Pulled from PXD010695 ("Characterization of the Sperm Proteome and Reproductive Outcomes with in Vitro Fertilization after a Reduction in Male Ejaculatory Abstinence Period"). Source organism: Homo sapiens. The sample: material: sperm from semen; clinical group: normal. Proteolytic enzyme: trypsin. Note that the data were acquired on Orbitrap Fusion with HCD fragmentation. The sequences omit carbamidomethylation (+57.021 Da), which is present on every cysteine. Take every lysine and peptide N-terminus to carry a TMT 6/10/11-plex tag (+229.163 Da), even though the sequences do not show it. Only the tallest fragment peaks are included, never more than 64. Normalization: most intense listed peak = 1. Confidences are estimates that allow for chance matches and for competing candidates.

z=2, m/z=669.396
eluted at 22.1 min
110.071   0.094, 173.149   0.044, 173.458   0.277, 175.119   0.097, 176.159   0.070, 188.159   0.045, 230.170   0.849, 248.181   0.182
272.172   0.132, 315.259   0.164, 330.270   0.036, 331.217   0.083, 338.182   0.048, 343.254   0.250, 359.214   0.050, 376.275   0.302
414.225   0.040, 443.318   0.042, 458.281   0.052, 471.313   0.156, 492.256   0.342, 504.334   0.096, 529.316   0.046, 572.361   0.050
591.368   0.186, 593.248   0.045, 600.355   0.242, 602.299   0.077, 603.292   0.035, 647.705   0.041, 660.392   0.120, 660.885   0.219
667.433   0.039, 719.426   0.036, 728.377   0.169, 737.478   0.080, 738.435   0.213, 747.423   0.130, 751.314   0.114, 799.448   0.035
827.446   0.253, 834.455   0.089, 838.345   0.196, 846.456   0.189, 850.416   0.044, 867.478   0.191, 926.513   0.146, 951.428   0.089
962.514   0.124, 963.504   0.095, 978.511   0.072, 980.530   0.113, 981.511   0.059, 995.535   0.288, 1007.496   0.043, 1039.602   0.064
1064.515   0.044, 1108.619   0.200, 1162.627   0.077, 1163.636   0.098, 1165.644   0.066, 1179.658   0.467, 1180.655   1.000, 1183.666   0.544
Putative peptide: LQEFSQK 99%
Modifications: only the fixed ones
Elemental formula: C55[13C]8H102N12[15N]2O17
Share of listed intensity explained: 39%
Bonds covered: 6 of 6
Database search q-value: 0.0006
Taxon: Homo sapiens
Stretches of unproven order: none
Peak assignments: 230.170 (intact tag), 376.275 (y1), 995.535 (y6), 343.254 (b1), 600.355 (b3), 660.885 (precursor-NH3²⁺), 738.435 (y4), 867.478 (y5), 591.368 (y3), 315.259 (a1), 471.313 (b2), 747.423 (b4), 962.514 (b6), 660.392 (precursor-H2O²⁺), 504.334 (y2), 834.455 (b5), 978.511 (y6-NH3), 572.361 (a3), 443.318 (a2), 719.426 (a4)